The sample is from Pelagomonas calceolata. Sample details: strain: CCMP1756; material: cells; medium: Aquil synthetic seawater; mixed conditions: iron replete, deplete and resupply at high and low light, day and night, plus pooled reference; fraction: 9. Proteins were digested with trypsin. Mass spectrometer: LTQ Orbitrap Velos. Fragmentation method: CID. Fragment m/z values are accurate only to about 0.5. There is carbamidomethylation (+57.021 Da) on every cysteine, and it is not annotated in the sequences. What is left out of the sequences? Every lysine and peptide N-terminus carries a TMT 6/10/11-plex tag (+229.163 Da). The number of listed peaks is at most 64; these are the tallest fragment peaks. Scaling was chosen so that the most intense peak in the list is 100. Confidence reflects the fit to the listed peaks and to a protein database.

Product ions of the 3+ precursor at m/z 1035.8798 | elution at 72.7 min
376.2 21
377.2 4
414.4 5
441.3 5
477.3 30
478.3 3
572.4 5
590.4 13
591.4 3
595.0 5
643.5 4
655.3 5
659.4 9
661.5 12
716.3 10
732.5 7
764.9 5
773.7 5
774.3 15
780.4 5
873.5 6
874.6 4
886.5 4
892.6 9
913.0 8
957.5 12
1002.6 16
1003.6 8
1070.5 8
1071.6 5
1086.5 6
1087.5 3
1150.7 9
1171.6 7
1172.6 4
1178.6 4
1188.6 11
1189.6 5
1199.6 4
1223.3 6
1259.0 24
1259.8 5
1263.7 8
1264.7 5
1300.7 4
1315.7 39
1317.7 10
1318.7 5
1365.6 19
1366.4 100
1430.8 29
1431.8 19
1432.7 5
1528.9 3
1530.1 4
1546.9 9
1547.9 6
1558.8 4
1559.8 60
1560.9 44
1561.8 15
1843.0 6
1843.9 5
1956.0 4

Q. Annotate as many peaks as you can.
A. 376.2: y1, 477.3: y2, 590.4: y3, 661.5: y4, 732.5: y5, 892.6: y6, 1150.7: y8, 1263.7: y9, 1546.9: y12, 774.3: y12²⁺, 414.4: b2, 873.5: b7, 1002.6: b8, 1188.6: b9, 1317.7: b10, 659.4: b10²⁺, 1430.8: b11, 1559.8: b12, 780.4: b12²⁺, 1843.0: b15, 1956.0: b16, 1223.3: b20²⁺, 1259.0: b21²⁺, 1365.6: b23²⁺, 572.4: y3-H2O, 643.5: y4-H2O, 1528.9: y12-H2O, 764.9: y12-H2O²⁺, 913.0: b15-H2O²⁺, 1178.6: b19-H2O²⁺, 377.2: y1 13C, 478.3: y2 13C, 591.4: y3 13C, 1189.6: b9 13C, 1264.7: y9 13C, 1318.7: b10 13C, 1547.9: y12 13C, 1560.9: b12 13C, 1843.9: b15 13C

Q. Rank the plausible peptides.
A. IAGPTGFEWEIEPSVLEECAALTK
Match confidence: very high

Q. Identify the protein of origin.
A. ornithine carbamoyltransferase (PECAL_3P14120, A0A8J2WWN3), residues 186 to 209.

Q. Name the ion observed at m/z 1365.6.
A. The peak at m/z 1365.6 is assigned to b23²⁺, which represents the first 23 residues (IAGPTGFEWEIEPSVLEECAALT), charge 2+.

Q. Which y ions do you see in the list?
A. y1, y2, y3, y4, y5, y6, y8, y9 and y12.

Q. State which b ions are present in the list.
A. b2, b7, b8, b9, b10, b11, b12, b15, b16, b20, b21 and b23.